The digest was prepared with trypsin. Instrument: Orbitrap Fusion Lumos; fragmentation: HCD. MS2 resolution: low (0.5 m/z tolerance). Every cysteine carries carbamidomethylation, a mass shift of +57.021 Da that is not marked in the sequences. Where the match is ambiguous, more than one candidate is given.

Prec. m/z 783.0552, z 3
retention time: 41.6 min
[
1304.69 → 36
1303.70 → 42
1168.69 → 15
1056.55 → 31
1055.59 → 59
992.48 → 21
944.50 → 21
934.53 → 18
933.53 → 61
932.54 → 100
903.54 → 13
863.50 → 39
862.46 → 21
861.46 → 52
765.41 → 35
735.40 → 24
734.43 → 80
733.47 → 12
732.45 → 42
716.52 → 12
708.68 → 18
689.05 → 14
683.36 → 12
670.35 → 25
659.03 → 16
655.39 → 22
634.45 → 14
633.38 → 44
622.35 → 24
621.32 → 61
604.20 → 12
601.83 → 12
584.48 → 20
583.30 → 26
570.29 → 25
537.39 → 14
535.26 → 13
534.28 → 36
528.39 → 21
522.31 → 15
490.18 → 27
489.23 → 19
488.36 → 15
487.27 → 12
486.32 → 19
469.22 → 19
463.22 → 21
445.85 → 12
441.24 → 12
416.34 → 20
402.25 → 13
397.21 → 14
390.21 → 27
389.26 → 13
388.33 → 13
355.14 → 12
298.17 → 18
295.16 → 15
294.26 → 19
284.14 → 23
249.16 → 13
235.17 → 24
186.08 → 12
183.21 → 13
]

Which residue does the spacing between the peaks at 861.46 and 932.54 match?
The residue matching the gap of 71.08 is alanine (A), residue mass 71.04.

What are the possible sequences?
TM(ox)KEDLPLEENVAEVVANAMK
Assignment confidence: 99%
Alternatives: none

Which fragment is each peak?
y4 at 463.22, y5 at 534.28, y6 at 633.38, y7 at 732.45, y8 at 861.46, y9 at 932.54, b2 at 249.16, b5 at 621.32, b6 at 734.43, b7++ at 416.34, b8 at 944.50, b9++ at 537.39, b10++ at 601.83, b11++ at 659.03, b12++ at 708.68, b4-NH3 at 489.23, b9-H2O at 1055.59, y5 13C at 535.26, b5 13C at 622.35, y6 13C at 634.45, y7 13C at 733.47, b6 13C at 735.40, y8 13C at 862.46, y9 13C at 933.53, b9-H2O 13C at 1056.55

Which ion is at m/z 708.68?
The m/z 708.68 peak is b12++, meaning the first 12 residues (TMKEDLPLEENV), charge 2+.

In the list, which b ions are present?
b2, b5, b6, b7, b8, b9, b10, b11 and b12.

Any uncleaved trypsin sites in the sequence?
Cleavage did not occur after K3; the total is 1.